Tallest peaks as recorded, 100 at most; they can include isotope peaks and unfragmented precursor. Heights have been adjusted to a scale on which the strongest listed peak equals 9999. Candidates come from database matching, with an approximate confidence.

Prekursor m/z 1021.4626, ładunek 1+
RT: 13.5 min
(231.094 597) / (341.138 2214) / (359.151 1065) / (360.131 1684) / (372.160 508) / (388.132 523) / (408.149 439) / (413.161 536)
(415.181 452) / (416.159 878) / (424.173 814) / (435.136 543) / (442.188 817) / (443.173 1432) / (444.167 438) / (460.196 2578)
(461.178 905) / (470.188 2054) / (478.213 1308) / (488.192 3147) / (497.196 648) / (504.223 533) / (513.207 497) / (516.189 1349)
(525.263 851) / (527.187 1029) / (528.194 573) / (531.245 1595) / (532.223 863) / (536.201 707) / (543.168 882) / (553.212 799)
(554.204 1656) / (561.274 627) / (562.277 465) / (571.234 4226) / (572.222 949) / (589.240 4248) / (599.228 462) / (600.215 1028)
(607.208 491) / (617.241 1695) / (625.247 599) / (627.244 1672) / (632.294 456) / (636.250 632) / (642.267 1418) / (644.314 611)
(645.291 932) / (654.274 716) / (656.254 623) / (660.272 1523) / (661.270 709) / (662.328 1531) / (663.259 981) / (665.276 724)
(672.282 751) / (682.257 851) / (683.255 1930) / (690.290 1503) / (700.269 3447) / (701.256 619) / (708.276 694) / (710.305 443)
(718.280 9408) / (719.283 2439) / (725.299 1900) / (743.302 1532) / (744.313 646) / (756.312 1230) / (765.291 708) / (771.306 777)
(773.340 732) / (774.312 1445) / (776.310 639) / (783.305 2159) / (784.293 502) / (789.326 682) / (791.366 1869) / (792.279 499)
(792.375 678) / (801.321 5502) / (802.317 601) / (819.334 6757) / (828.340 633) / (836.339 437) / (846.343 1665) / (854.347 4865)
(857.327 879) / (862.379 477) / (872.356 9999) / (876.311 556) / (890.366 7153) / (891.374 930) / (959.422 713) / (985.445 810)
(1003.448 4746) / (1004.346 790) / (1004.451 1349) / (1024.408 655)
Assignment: TEETQETAL
Confidence in the match: confident
Mods: none; Chemical formula: C41H68N10O20; Calculated monoisotopic mass: 1020.4611 Da; Precursor mass error: -5.7 ppm; Cleavages seen: 7 of 8; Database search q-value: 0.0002; Stretches of unproven order: T1-E2
Peak labels: y5+ 561.274 | y6+ 662.328 | y7+ 791.366 | b2+ 231.094 | b3+ 360.131 | b4+ 461.178 | b5+ 589.240 | b6+ 718.280 | b7+ 819.334 | b8+ 890.366 | y6-H2O+ 644.314 | y6-NH3+ 645.291 | y7-H2O+ 773.340 | b4-H2O+ 443.173 | b5-H2O+ 571.234 | b5-NH3+ 572.222 | b6-H2O+ 700.269 | b6-NH3+ 701.256 | b7-H2O+ 801.321 | b8-H2O+ 872.356 | a6+ 690.290 | a8+ 862.379 | parent-H2O+ 1003.448 | int. ETQ-H2O 341.138 | int. ETQ 359.151 | int. TQET 460.196 | int. EETQ 488.192 | y5+ isotope 562.277 | b6+ isotope 719.283 | y7+ isotope 792.375 | b7-H2O+ isotope 802.317 | b8+ isotope 891.374 | parent-H2O+ isotope 1004.451

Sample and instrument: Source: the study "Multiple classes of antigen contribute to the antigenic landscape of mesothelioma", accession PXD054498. Source species: Homo sapiens. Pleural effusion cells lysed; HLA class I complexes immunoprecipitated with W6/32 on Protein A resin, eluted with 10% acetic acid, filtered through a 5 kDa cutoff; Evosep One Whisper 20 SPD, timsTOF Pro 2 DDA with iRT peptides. Sample details: material: pleural effusion cells; clinical group: epithelioid malignant pleural mesothelioma; extract: HLA class I peptides (W6/32 immunoprecipitation). There was no protease digestion in this experiment. The instrument in this experiment was Bruker Daltonics timsTOF series.